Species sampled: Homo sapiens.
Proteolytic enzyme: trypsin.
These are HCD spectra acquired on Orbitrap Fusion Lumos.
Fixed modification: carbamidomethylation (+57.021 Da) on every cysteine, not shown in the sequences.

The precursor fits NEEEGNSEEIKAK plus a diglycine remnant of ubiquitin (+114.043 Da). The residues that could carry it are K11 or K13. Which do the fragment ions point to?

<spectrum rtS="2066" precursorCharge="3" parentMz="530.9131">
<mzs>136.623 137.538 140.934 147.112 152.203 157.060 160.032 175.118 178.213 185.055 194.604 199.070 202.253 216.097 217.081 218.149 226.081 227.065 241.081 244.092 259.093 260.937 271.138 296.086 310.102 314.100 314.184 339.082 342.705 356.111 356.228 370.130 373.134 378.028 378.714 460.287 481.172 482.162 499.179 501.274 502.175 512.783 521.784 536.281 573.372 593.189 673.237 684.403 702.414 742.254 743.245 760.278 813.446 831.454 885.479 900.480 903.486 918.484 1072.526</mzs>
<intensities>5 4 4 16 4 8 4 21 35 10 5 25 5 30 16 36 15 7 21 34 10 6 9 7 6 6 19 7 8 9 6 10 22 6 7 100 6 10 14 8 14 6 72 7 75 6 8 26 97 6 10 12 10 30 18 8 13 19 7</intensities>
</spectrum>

The position is K11, as in NEEEGNSEEIK(gg)AK. Supporting ion data: y1 at 147.112 and y2 at 218.149. Fit: K11, not K13.

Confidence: 99%
Labelled peaks:
* 147.11 = y1 +K
* 218.15 = y2 +A
* 460.29 = y3 +K(gg)
* 573.37 = y4 +I
* 702.41 = y5 +E
* 831.45 = y6 +E
* 918.48 = y7 +S
* 244.09 = b2 +NE
* 373.13 = b3 +E
* 502.18 = b4 +E
* 673.24 = b6 +GN
* 760.28 = b7 +S
* 684.40 = y5-H2O
* 342.71 = y5-H2O(2+)
* 813.45 = y6-H2O
* 900.48 = y7-H2O
* 1072.53 = y9-NH3
* 536.28 = y9-H2O(2+)
* 226.08 = b2-H2O
* 227.07 = b2-NH3
* 356.11 = b3-NH3
* 742.25 = b7-H2O
* 743.25 = b7-NH3
* 216.10 = a2
* 199.07 = internal SE-H2O
* 217.08 = internal SE
* 241.08 = internal EE-H2O
* 259.09 = internal EE
* 356.23 = internal IK(gg)